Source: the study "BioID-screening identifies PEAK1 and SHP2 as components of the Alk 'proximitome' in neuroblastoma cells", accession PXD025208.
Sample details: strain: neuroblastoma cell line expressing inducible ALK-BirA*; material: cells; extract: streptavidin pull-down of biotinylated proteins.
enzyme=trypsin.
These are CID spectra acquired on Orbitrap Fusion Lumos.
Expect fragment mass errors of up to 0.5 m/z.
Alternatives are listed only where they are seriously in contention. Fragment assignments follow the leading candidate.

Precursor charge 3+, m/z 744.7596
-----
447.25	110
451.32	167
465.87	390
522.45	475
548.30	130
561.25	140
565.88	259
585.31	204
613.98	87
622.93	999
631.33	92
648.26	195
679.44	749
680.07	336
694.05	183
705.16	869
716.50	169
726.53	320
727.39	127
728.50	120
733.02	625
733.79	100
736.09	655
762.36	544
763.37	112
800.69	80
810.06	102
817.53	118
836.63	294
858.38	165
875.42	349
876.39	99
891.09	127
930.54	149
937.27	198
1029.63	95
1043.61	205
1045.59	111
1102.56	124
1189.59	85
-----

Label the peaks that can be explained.
447.25 y4; 561.25 y5 +N; 648.26 y6 +S; 762.36 y7 +N; 875.42 y8 +I; 1045.59 y10 +GL; 1102.56 y11 +G; 1189.59 y12 +S; 817.53 b5; 930.54 b6 +L; 465.87 b6^2; 1043.61 b7 +L; 622.93 b10^2 +SGG; 679.44 b11^2 +L; 736.09 b12^2 +I; 836.63 b14^2 +NS; 937.27 b16^2 +NS; 1029.63 b18^2 +GQ; 631.33 y6-NH3; 858.38 y8-NH3; 585.31 b9-H2O^2; 613.98 b10-H2O^2; 763.37 y7 M+1; 876.39 y8 M+1

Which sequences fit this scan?
(+304.21)-LLSAQLLSGGLINSNSGQR (confidence 0.99)